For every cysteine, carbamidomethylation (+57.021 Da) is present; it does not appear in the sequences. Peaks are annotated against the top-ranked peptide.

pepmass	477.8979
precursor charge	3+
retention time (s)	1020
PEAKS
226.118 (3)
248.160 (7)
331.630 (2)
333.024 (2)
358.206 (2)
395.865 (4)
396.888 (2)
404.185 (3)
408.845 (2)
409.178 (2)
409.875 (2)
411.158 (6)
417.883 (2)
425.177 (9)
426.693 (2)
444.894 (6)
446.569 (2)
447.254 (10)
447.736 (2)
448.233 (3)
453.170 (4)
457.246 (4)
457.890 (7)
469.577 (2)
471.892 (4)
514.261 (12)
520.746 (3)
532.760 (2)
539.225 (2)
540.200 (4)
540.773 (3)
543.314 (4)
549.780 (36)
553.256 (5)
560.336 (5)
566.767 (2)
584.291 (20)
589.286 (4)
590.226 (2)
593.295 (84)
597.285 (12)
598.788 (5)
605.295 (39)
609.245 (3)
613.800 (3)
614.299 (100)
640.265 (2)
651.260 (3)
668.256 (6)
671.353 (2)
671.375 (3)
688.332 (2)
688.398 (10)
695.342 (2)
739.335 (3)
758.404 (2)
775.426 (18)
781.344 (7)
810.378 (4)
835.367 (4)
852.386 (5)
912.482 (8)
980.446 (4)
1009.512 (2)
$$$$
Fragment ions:
y2 +TK: 248.160
y4 +AQ: 447.254
y5 +I: 560.336
y6 +Q: 688.398
y7 +S: 775.426
y8 +H: 912.482
y9(2+) +D: 514.261
y10(2+) +A: 549.780
y11(2+) +S: 593.295
y11(3+): 395.865
y3-18: 358.206
y5-17: 543.314
y6-17: 671.375
y7-17: 758.404
y8-18(2+): 447.736
y8-17(2+): 448.233
y9-18: 1009.512
y10-18(2+): 540.773
y11-18(2+): 584.291
p-18(3+): 471.892
internal-SADH: 411.158
Candidates, best first:
  [Acetyl]-GFSADHSQIAQTK (high, 99%)
Monoisotopic mass: 1430.6790 Da
Error: -5.0 ppm
Matched intensity: 46%
Bond coverage: 9 of 12
Protein: Major capsid protein (14, Q9B0A7)
Precursor neutral mass: 1430.672 Da
Order taken from the database: G1-F2, A10-Q11, T12-K13

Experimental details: The sample derives from Mycobacterium phage Bxb1. Experimental condition: material: purified phage particles; extract: SDS lysate, S-trap tryptic digest. Digest: trypsin. Which instrument? timsTOF Pro 2.